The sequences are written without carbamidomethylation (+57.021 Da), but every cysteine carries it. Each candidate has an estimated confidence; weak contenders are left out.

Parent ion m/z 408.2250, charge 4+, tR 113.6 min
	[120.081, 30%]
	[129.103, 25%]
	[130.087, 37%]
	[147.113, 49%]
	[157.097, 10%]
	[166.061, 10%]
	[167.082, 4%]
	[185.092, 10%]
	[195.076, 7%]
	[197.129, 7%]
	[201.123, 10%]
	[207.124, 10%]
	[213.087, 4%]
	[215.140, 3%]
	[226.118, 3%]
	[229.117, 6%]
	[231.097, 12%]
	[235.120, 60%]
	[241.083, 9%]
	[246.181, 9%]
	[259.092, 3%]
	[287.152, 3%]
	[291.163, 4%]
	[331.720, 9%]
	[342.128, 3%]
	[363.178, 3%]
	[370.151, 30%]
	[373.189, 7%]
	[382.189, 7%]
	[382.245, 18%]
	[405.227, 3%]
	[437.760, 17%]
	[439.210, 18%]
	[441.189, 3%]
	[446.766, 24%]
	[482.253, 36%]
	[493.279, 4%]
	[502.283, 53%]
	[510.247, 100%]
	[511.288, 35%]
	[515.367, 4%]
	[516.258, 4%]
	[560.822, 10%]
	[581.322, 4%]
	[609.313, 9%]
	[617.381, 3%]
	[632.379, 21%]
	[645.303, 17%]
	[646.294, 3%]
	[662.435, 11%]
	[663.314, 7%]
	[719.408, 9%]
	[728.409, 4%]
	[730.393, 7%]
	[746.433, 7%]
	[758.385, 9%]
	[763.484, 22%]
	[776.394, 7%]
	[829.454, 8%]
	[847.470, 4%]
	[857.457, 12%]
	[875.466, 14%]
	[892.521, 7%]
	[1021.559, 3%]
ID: PHFGAVEETFRIVK (0.99)
Modified residues: none
Chemical formula: C76H116N20O20
Share of listed intensity explained: 72%
Backbone bonds with an ion: 11 of 13
Protein: Hydroxysteroid dehydrogenase-like protein 2 (Hsdl2, Q2TPA8)
Protein positions: 377-390
Organism: Mus musculus
Precursor neutral mass: 1628.871 Da
Fragment assignments:
- b5, 510.247
- b2, 235.120
- y8-H2O^2, 502.283
- y1, 147.113
- y1-NH3, 130.087
- a5, 482.253
- y8^2, 511.288
- imm. F, 120.081
- y1-H2O, 129.103
- y7^2, 446.766
- y6, 763.484
- b4, 439.210
- y6^2, 382.245
- y7-H2O^2, 437.760
- internal ET, 231.097
- y5, 662.435
- y9^2, 560.822
- a2, 207.124
- internal VE-CO, 201.123
- b6, 609.313
- y2, 246.181
- internal EE-H2O, 241.083
- y5^2, 331.720
- b3, 382.189
- y7, 892.521
- internal VE, 229.117
- internal ET-H2O, 213.087
- y4, 515.367
- a6, 581.322
- internal EE, 259.092
- y8, 1021.559
- internal TFR, 405.227

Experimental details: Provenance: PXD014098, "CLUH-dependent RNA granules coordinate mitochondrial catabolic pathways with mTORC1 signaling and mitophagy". The sample was sourced from Mus musculus. Experimental condition: material: primary hepatocytes; genotype: liver-specific Cluh knockout. The peptides result from digestion with trypsin. Fragmentation by HCD; spectra measured on Q Exactive.